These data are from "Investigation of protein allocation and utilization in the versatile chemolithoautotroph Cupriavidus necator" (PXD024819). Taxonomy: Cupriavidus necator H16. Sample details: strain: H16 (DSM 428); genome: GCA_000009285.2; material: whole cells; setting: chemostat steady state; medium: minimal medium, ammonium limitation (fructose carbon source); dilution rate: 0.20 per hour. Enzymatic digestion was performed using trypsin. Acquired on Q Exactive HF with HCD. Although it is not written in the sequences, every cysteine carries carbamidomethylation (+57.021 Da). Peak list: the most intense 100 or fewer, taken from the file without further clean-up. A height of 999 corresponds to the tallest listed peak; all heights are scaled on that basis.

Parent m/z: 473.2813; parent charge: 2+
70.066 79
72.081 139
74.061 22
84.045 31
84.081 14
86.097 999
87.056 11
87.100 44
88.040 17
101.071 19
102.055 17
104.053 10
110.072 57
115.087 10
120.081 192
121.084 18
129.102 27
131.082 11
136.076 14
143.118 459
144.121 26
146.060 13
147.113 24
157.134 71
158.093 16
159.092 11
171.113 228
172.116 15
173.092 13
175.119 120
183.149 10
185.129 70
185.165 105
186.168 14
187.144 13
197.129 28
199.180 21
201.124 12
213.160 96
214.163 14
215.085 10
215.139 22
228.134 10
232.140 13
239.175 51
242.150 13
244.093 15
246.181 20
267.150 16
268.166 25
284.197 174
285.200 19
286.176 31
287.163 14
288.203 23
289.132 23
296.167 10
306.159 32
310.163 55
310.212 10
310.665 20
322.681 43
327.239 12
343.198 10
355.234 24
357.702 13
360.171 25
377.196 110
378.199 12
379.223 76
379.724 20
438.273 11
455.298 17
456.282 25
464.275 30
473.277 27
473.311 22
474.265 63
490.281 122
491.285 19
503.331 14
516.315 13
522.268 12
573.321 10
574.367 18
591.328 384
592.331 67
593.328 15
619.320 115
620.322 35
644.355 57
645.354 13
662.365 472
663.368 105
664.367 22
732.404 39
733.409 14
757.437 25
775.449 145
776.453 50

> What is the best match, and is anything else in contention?
- GLLATLAMR (0.99)

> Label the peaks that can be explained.
175.12 is y1; 306.16 is y2; 377.20 is y3; 490.28 is y4; 591.33 is y5; 296.17 is y5^2; 662.37 is y6; 775.45 is y7; 171.11 is b2; 284.20 is b3; 355.23 is b4; 456.28 is b5; 158.09 is y1-NH3; 289.13 is y2-NH3; 360.17 is y3-NH3; 573.32 is y5-H2O; 287.16 is y5-H2O^2; 644.36 is y6-H2O; 322.68 is y6-H2O^2; 757.44 is y7-H2O; 379.22 is y7-H2O^2; 438.27 is b5-H2O; 143.12 is a2; 327.24 is a4; 464.28 is precursor-H2O^2; 157.13 is int LA-CO; 173.09 is int AT; 185.13 is int LA; 187.14 is int TL-CO; 197.13 is int TL-H2O; 215.14 is int TL; 268.17 is int LAT-H2O; 286.18 is int LAT; 74.06 is imm T; 86.10 is imm L/I; 104.05 is imm M; 87.10 is imm L/I+i; 144.12 is a2+i; 172.12 is b2+i; 285.20 is b3+i; 378.20 is y3+i; 379.72 is y7-H2O^2+i; 491.29 is y4+i; 592.33 is y5+i; 645.35 is y6-H2O+i; 663.37 is y6+i; 664.37 is y6+2i; 776.45 is y7+i

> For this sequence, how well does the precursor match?
Using the theoretical m/z of 473.2811, one obtains an error of +0.3 ppm.